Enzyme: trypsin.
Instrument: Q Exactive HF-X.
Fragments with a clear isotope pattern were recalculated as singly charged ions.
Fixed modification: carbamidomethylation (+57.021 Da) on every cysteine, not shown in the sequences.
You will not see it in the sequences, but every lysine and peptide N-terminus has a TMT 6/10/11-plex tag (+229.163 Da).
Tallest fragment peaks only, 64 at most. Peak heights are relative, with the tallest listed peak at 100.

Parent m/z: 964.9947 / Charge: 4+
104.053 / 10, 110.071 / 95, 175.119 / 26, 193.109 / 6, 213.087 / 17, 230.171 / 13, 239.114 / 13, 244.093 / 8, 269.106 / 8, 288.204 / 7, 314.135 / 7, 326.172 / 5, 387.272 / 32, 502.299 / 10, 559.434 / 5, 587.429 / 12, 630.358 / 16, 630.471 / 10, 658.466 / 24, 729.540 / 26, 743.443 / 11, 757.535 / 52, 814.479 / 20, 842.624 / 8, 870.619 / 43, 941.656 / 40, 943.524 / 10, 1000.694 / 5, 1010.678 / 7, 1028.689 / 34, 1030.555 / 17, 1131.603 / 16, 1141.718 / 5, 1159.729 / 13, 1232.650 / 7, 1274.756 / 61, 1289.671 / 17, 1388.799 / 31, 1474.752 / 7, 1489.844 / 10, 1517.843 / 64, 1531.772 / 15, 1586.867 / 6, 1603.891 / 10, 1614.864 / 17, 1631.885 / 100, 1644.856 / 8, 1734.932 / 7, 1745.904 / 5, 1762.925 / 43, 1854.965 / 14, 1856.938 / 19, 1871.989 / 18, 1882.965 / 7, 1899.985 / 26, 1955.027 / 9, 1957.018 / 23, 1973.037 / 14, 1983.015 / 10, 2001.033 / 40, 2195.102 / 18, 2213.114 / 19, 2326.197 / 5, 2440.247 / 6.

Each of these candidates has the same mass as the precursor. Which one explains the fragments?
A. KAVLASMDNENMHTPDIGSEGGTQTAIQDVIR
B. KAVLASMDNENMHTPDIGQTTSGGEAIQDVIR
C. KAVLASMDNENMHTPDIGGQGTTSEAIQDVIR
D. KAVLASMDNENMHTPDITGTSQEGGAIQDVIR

C

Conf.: high
Peak annotations: 104.053 [Imm-M], 110.071 [Imm-H], 175.119 [y1], 213.087 [internal PD], 230.171 [intact tag], 239.114 [internal HT], 244.093 [internal NE], 269.106 [internal MH], 288.204 [y2], 314.135 [internal TPD], 326.172 [internal PDI], 387.272 [y3], 502.299 [y4], 559.434 [a1], 587.429 [b1], 630.358 [y5], 630.471 [a2], 658.466 [b2], 729.540 [a3], 743.443 [y6], 757.535 [b3], 814.479 [y7], 842.624 [a4], 870.619 [b4], 941.656 [b5], 943.524 [y8], 1000.694 [a6], 1010.678 [b6-H2O], 1028.689 [b6], 1030.555 [y9], 1131.603 [y10], 1141.718 [b7-H2O], 1159.729 [b7], 1232.650 [y11], 1274.756 [b8], 1289.671 [y12], 1388.799 [b9], 1474.752 [y14], 1489.844 [a10], 1517.843 [b10], 1531.772 [y15], 1603.891 [a11], 1614.864 [b11-NH3], 1631.885 [b11], 1644.856 [y16], 1734.932 [a12], 1745.904 [b12-NH3], 1762.925 [b12], 1856.938 [y18], 1871.989 [a13], 1882.965 [b13-NH3], 1899.985 [b13], 1973.037 [a14], 1983.015 [b14-H2O], 2001.033 [b14], 2195.102 [b16-H2O], 2213.114 [b16], 2326.197 [b17], 2440.247 [b19]